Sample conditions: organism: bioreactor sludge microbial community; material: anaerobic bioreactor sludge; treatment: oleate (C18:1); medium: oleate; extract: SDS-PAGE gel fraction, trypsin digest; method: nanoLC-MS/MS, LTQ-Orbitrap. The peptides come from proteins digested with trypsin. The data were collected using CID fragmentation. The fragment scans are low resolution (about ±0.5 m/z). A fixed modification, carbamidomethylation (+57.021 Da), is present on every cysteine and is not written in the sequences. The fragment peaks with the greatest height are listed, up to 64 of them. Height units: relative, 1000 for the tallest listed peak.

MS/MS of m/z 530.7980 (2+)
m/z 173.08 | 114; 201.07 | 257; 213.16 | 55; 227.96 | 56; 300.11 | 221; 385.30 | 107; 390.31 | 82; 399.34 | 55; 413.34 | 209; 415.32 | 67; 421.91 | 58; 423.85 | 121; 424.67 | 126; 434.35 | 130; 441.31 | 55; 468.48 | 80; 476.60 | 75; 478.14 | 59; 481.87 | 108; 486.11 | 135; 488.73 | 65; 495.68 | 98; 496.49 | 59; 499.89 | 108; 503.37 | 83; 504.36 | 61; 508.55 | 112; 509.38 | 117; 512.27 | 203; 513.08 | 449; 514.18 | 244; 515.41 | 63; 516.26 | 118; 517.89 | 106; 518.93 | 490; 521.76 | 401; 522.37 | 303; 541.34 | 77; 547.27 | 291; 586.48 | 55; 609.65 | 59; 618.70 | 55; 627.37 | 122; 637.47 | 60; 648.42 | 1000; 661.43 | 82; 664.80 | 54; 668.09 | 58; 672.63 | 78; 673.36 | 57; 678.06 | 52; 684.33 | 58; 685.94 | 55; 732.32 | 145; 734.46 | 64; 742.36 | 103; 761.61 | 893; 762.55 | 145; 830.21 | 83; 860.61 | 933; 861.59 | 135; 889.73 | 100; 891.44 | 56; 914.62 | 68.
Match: AEVITIDATK
Probability correct: 99%
Mods: none
Formula: C46H81N11O17
Matched intensity: 50%
Measured neutral mass: 1059.581 Da
Fragment assignments: 173.08 is a2; 201.07 is b2; 300.11 is b3; 385.30 is a4; 413.34 is b4; 434.35 is y4; 521.76 is precursor-H2O^2+; 547.27 is y5; 627.37 is b6; 648.42 is y6; 742.36 is b7; 761.61 is y7; 762.55 is y7 iso1; 860.61 is y8; 861.59 is y8 iso1; 914.62 is b9